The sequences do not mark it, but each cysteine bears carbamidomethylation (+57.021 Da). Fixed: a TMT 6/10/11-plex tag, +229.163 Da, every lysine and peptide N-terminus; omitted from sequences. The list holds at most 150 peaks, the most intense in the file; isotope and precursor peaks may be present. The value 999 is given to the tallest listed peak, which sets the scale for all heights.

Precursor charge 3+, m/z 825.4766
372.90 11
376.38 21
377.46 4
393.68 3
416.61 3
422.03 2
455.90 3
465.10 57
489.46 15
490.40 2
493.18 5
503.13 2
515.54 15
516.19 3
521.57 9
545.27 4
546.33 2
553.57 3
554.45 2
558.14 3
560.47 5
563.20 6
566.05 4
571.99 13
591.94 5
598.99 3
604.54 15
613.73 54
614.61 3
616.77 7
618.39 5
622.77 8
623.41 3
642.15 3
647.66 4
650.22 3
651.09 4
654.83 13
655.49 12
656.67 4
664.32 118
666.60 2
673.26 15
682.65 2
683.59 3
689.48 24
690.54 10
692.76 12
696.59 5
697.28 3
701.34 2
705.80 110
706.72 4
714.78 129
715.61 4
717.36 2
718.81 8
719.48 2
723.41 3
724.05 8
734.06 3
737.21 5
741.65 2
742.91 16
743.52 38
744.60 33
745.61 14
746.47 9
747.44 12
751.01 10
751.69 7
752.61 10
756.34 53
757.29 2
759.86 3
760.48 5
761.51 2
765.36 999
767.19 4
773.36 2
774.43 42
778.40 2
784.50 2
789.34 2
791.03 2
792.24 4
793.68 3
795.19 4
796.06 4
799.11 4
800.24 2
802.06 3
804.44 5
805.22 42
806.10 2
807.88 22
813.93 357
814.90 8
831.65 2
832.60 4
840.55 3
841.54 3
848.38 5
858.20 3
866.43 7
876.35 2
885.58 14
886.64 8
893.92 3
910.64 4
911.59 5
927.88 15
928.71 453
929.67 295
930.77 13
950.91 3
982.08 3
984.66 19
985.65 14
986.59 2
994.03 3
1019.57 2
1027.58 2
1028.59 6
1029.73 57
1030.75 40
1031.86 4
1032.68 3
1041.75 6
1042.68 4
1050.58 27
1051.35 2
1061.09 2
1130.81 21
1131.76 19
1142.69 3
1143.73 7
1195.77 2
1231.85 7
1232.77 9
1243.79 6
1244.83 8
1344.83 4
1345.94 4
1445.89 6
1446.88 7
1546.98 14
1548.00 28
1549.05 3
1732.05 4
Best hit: TSSLAPVVGTTTTTPSPSAIK
Confidence: 99%
Formula: C103[13C]8H190N24[15N]2O36
Calculated mass: 2473.4045 Da
Cleavages seen: 6 of 20
Species: Homo sapiens
Stretches of unproven order: T1-A5, P6-T12, P15-S16, P17-I20
Fragment assignments: 376.38: y1; 744.60: y5; 928.71: y7; 465.10: y7²⁺; 1029.73: y8; 1130.81: y9; 689.48: b5; 613.73: b11-H2O²⁺; 664.32: b12-H2O²⁺; 714.78: b13-H2O²⁺; 765.36: b14-H2O²⁺; 813.93: b15-H2O²⁺; 377.46: y1 13C; 690.54: b5 13C; 745.61: y5 13C; 929.67: y7 13C; 1030.75: y8 13C; 1131.76: y9 13C

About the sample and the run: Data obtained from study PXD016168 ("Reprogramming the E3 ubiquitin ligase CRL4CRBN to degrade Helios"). Sample organism: Homo sapiens. Recorded for this sample: run type: fraction series; strain: Jurkat; material: cells; health: T-cell acute lymphoblastic leukemia cell line; time: 4 hours; tmt channels: vehicle (DMSO) x3, ALV1 1 µM, ALV2 1 µM; fraction: 20. Proteins were subjected to digestion with trypsin. These are CID spectra acquired on Orbitrap Fusion Lumos. The fragment scans are low resolution (about ±0.5 m/z).